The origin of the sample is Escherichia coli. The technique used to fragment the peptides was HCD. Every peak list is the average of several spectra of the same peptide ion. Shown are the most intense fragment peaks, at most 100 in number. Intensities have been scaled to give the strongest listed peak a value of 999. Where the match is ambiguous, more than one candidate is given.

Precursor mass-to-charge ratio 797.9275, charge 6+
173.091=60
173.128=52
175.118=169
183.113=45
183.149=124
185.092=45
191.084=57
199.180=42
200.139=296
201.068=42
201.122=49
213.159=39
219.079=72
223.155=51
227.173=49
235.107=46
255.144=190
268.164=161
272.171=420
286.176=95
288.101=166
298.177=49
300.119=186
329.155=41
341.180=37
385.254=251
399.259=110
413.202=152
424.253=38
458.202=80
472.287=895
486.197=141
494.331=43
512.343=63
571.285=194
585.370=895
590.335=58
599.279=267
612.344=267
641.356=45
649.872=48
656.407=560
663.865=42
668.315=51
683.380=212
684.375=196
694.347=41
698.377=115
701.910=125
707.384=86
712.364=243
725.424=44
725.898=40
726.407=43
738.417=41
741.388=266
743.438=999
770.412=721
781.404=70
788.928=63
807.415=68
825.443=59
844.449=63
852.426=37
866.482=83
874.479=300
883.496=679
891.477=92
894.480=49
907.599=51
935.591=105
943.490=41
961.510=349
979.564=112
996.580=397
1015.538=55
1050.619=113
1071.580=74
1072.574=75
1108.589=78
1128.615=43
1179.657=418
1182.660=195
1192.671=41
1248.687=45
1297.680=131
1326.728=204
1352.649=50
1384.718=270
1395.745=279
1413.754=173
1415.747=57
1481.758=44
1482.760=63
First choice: VVLAIAN[Deamidated]DSHLM[Oxidation]ADLPWIAESIQLRNIYTDPLNVLQAELLHR
Confidence: very low
Also possible: VVLAIANDSHLM[Oxidation]ADLPWIAESIQLRN[Deamidated]IYTDPLNVLQAELLHR [very low]
Localization is not certain.
Peaks accounted for (first sequence): y1 175.118, y12(2+) 701.910, y6 738.417, y41(6+) 781.404, y7 866.482, y15(2+) 891.477, y8 979.564, y10 1192.671